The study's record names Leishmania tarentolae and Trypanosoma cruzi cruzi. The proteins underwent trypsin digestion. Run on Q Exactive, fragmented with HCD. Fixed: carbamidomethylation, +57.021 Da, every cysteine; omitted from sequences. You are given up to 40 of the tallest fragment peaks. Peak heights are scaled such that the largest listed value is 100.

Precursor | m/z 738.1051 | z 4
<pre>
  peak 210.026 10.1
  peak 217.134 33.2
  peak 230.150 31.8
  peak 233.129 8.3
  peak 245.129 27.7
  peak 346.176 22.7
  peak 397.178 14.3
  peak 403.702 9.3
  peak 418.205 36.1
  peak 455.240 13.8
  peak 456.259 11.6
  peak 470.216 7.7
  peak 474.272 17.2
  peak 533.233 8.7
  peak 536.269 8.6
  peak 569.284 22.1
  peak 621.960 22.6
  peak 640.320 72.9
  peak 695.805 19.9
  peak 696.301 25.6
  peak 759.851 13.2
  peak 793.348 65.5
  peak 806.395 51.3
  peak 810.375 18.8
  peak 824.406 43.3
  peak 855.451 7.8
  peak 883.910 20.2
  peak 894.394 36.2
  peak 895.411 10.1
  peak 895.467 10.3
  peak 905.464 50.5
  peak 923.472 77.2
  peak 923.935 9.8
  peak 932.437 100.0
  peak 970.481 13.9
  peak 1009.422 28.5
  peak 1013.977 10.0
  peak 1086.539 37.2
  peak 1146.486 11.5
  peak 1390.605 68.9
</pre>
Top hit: AVFHNAPSVYPFTKPFHDTPYDQDR
P(correct): 0.99
Mods: none
Calculated mass: 2948.3882 Da
Precursor mass error: +1.1 ppm
Matched intensity: 92%
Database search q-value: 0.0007
Protein's organism: Leishmania tarentolae
Measured neutral mass: 2948.391 Da
Residues whose order the peaks leave open: A1-H4, P7-S8, P15-F16, Q23-R25
Assigned peaks:
217.134 PF-CO internal
230.150 TK internal
245.129 PF internal
346.176 PFT internal
397.178 y6²⁺
403.702 b8-H2O²⁺
418.205 y3
455.240 b4
470.216 FHNA internal
474.272 PFTK internal
533.233 y4
569.284 b5
621.960 y15³⁺
640.320 b6
695.805 y11²⁺
696.301 y5
759.851 y12²⁺
793.348 y6
806.395 b21³⁺
810.375 y13²⁺
824.406 b8
883.910 y14²⁺
894.394 y7
905.464 b9-H2O
923.472 b9
932.437 y15²⁺
1009.422 y8
1013.977 y16²⁺
1086.539 b10
1146.486 y9
1390.605 y11